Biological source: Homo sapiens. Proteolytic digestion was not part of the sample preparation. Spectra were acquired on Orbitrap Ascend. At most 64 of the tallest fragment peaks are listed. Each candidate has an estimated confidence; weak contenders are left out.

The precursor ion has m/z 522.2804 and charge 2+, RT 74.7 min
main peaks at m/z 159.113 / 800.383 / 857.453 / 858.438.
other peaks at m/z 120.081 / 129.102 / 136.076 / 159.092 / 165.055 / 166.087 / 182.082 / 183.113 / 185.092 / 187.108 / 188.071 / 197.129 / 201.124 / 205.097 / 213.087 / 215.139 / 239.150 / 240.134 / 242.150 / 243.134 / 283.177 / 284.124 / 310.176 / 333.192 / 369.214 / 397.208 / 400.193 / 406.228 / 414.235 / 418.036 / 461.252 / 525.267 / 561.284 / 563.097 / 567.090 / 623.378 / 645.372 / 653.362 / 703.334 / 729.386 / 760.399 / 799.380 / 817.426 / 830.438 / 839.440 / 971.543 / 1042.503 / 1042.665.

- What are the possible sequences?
  * SVPDALQKW (very strong)

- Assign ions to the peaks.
  m/z 159.092: W immonium
m/z 159.113: a2
m/z 185.092: internal PD-CO
m/z 187.108: b2
m/z 197.129: internal VP
m/z 205.097: y1
m/z 213.087: internal PD
m/z 242.150: internal LQ
m/z 284.124: internal PDA
m/z 333.192: y2
m/z 397.208: internal PDAL
m/z 461.252: y3
m/z 525.267: internal PDALQ
m/z 645.372: y5
m/z 653.362: internal PDALQK
m/z 760.399: y6
m/z 839.440: y7-H2O
m/z 857.453: y7

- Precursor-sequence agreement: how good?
  That is an error of +1.4 ppm, since the calculated m/z is 522.2796.

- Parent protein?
  Stromal interaction molecule 2 (STIM2, Q9P246), residues 346 to 354.

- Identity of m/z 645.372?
  The ion at m/z 645.372 is y5, corresponding to the last 5 residues (ALQKW), charge 1+.